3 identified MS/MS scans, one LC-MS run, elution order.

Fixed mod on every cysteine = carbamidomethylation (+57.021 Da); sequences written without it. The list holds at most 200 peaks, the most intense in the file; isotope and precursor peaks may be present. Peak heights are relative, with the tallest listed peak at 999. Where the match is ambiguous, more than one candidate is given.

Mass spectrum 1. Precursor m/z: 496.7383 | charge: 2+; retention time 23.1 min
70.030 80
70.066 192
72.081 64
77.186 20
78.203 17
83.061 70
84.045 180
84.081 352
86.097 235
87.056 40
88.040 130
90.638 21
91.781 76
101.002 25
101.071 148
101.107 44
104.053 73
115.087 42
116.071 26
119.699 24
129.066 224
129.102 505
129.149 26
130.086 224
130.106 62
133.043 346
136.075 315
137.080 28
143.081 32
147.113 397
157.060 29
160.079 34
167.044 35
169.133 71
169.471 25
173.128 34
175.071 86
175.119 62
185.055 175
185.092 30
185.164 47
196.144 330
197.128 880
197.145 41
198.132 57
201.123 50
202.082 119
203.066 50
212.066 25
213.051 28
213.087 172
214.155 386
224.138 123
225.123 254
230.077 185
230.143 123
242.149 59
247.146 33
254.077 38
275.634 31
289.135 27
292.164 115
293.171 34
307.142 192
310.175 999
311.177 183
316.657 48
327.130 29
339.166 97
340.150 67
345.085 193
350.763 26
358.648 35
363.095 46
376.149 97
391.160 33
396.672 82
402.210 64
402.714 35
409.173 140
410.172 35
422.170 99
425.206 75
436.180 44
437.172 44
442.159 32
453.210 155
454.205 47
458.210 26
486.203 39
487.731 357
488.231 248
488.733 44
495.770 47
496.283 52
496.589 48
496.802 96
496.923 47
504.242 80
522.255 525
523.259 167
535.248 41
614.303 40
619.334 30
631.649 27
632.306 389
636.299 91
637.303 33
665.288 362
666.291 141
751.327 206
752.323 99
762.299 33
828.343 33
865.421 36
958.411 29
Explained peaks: 147.113 y1; 310.175 y2; 425.206 y3; 522.255 y4; 636.299 y5; 751.327 y6; 242.149 b2; 129.102 y1-H2O; 130.086 y1-NH3; 292.164 y2-H2O; 504.242 y4-H2O; 224.138 b2-H2O; 225.123 b2-NH3; 339.166 b3-H2O; 340.150 b3-NH3; 453.210 b4-H2O; 665.288 b6-H2O; 828.343 b7-H2O; 101.071 a1; 214.155 a2; 487.731 precursor-H2O²⁺; 185.092 internal-PD-CO; 202.082 internal-DN-CO; 213.087 internal-PD; 230.077 internal-DN; 327.130 internal-DNP; 376.149 internal-PDY; 442.159 internal-DNPD; 70.066 imm. P; 84.045 imm. Q-NH3; 84.081 imm. K-NH3; 86.097 imm. L/I; 87.056 imm. N; 88.040 imm. D; 101.107 imm. K; 136.075 imm. Y; 130.106 y1-H2O iso1; 137.080 imm. Y iso1; 311.177 y2 iso1; 488.231 precursor-H2O²⁺ iso1; 488.733 precursor-H2O²⁺ iso2; 523.259 y4 iso1; 637.303 y5 iso1; 666.291 b6-H2O iso1
Proposed sequence: QIDNPDYK
Estimated confidence: very strong, 99%
Close rivals: nothing close
Elemental formula: C43H65N11O16
Residues the ladder does not order: Q1-I2

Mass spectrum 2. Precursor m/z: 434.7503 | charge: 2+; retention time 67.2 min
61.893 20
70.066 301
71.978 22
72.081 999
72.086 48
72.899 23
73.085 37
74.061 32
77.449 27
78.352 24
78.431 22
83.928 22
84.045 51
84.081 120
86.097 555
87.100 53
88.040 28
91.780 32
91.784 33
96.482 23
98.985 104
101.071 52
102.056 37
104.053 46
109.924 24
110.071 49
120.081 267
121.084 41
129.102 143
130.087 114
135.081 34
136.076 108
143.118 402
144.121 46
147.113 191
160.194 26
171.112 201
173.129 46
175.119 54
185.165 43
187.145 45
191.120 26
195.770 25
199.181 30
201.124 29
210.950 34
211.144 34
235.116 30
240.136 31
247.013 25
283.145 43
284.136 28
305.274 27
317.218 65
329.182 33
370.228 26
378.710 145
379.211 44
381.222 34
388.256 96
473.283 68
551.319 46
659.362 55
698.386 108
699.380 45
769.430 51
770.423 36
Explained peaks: 147.113 y1; 317.218 y3; 388.256 y4; 551.319 y5; 698.386 y6; 769.430 y7; 171.112 b2; 129.102 y1-H2O; 130.087 y1-NH3; 143.118 a2; 72.081 imm. V; 84.081 imm. K-NH3; 86.097 imm. L/I; 120.081 imm. F; 136.076 imm. Y; 73.085 imm. V iso1; 87.100 imm. L/I iso1; 121.084 imm. F iso1; 144.121 a2 iso1
Proposed sequence: VAFYAGLK
Estimated confidence: very strong, 99%
Close rivals: nothing close
Elemental formula: C43H65N9O10
Residues the ladder does not order: G6-L7

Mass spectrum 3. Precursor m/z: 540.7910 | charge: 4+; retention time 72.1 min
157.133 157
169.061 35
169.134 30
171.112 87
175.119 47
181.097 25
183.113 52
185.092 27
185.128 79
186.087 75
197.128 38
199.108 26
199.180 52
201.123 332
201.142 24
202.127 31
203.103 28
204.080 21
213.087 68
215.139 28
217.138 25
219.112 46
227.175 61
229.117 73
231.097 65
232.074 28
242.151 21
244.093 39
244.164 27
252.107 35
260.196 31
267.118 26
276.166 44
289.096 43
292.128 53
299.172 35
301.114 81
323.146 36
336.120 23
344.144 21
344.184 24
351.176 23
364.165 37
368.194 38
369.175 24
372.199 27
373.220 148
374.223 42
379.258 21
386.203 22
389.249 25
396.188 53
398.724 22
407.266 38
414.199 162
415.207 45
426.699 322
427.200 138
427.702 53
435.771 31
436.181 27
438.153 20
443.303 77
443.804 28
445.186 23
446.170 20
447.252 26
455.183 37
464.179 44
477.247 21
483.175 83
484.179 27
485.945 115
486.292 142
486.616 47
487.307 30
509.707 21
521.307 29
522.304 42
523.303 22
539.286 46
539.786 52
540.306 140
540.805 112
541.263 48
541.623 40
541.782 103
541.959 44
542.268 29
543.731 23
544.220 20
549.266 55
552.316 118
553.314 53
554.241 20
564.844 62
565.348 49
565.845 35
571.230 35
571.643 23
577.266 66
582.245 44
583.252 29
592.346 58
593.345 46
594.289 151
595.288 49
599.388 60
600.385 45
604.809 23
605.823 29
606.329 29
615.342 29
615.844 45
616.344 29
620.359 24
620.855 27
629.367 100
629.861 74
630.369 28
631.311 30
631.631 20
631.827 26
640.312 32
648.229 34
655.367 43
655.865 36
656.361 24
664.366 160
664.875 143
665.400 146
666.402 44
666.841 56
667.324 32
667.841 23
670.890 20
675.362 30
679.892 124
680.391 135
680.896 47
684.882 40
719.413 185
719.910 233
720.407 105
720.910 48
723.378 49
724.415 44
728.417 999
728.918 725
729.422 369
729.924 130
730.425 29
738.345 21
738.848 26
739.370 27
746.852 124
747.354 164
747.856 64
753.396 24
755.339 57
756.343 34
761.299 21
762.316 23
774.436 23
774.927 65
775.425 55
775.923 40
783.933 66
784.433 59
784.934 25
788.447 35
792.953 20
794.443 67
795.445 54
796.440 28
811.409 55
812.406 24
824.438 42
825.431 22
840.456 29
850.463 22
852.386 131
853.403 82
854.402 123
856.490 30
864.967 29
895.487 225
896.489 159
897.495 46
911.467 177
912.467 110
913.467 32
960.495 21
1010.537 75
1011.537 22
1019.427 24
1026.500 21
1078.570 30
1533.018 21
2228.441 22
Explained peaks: 443.303 y7²⁺; 564.844 y9²⁺; 629.367 y10²⁺; 679.892 y11²⁺; 728.417 y12²⁺; 485.945 y12³⁺; 171.112 b2; 242.151 b3; 299.172 b4; 414.199 b5; 577.266 b6; 620.359 y10-H2O²⁺; 620.855 y10-NH3²⁺; 670.890 y11-H2O²⁺; 719.413 y12-H2O²⁺; 719.910 y12-NH3²⁺; 783.933 y13-NH3²⁺; 864.967 y14-H2O²⁺; 396.188 b5-H2O; 386.203 a5; 549.266 a6; 186.087 internal-GAG; 244.093 internal-AGD; 301.114 internal-GAGD; 336.120 internal-GDY; 464.179 internal-GDYQ; 443.804 y7²⁺ iso1; 565.348 y9²⁺ iso1; 565.845 y9²⁺ iso2; 680.391 y11²⁺ iso1; 680.896 y11²⁺ iso2; 720.407 y12-NH3²⁺ iso1; 720.910 y12-NH3²⁺ iso2; 728.918 y12²⁺ iso1; 729.422 y12²⁺ iso2; 729.924 y12²⁺ iso3; 784.433 y13-NH3²⁺ iso1; 784.934 y13-NH3²⁺ iso2
Proposed sequence: IGAGDYQPTEQDILRTRVK
Estimated confidence: very strong, 99%
Close rivals: nothing close
Elemental formula: C93H154N28O31
Residues the ladder does not order: I1-G2, Q11-D12, I13-K19
Likely interfering peptide: CDKDEIQEILPTR (3+), giving 175.119 y1; 276.166 y2; 373.220 y3; 599.388 y5; 648.229 b5; 856.490 y7

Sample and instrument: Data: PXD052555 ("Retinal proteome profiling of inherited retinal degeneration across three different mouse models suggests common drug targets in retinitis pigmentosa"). The sample material stems from Mus musculus. Frozen retinas ground in liquid nitrogen, lysed in SDC buffer, reduced with TCEP, alkylated with chloroacetamide, digested with Lys-C and trypsin, desalted on C18; label-free DDA LC-MS/MS on Q Exactive, MaxQuant/MaxLFQ quantification. The sample: material: retina; genotype: wild type; health: healthy; time: postnatal day 38; setting: dark rearing to postnatal day 28, then cyclic light rearing for 9 days; sex: female. The digesting enzyme was trypsin. These are HCD spectra acquired on Q Exactive.